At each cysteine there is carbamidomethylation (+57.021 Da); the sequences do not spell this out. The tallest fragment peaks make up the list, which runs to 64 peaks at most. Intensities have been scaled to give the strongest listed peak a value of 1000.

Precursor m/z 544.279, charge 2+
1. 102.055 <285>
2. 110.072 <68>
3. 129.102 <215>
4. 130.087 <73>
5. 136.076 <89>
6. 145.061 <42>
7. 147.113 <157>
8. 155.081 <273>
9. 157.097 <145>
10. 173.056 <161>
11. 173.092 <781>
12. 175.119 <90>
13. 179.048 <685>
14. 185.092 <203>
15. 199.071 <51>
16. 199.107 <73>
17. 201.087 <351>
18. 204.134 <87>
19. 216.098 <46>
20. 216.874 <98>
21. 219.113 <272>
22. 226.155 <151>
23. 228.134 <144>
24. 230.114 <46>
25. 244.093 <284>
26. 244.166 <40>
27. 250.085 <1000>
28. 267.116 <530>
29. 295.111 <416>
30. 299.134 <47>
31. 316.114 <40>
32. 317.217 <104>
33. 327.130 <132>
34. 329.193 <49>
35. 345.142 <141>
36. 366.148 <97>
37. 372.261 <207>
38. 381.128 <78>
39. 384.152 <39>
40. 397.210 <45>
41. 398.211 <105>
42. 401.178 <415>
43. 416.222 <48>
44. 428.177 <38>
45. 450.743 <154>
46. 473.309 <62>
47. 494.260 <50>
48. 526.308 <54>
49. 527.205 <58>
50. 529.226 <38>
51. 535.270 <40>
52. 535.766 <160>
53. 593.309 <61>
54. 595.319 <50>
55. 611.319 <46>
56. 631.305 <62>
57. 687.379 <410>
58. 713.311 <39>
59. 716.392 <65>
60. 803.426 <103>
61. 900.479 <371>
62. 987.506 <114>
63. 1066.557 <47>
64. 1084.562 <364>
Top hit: REDPISAGSR
Reliability: probable
Modified residues: none | Calculated mass: 1086.5418 Da | Matched intensity: 14% | From protein: G protein-regulated inducer of neurite outgrowth 1 (GPRIN1, Q7Z2K8) | Taxon: Homo sapiens | Precursor neutral mass: 1086.543 Da | Residues whose order the peaks leave open: R1-D3, P4-I5, S6-S9
Assigned peaks:
  102.06 E immonium
  175.12 y1+
  384.15 b3-NH3+
  401.18 b3+
  535.27 precursor-H2O++
  535.77 precursor-NH3++
  593.31 b5-H2O+
  611.32 b5+
  687.38 y7+

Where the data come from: The sample comes from Homo sapiens. Recorded for this sample: material: brain tissue; clinical group: idiopathic Parkinson's disease. Digestion protease: trypsin. Instrument and fragmentation method: Q Exactive HF, HCD.